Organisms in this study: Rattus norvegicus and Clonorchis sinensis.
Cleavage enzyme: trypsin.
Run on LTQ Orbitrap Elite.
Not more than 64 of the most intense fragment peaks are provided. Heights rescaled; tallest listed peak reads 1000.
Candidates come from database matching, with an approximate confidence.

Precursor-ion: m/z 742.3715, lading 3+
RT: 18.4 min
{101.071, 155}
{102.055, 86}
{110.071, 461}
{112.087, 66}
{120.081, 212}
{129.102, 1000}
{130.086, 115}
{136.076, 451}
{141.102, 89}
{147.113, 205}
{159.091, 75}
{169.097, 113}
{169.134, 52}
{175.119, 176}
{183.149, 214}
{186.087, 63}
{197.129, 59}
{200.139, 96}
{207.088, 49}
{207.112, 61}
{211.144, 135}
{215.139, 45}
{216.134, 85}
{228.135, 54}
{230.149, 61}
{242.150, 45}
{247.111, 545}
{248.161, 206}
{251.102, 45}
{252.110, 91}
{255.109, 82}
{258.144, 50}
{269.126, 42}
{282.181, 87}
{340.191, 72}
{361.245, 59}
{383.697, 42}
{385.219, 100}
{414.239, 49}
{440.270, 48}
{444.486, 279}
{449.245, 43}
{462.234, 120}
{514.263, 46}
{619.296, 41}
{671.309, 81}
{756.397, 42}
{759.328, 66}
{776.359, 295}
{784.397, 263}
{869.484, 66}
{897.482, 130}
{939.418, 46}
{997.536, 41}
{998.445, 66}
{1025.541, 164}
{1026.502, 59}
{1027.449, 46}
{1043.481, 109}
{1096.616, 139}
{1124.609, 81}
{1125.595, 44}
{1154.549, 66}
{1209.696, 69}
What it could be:
#1 RIDEFDYSKPLEGQTAKPM | 80%
Fragment ions: {"imm(Q)": 101.071, "imm(E)": 102.055, "imm(R-NH3)": 112.087, "imm(F)": 120.081, "imm(Y)": 136.076, "y2": 247.111, "b3": 385.219, "b4": 514.263, "b6-NH3": 759.328, "b6": 776.359, "b7": 939.418, "b9": 1154.549}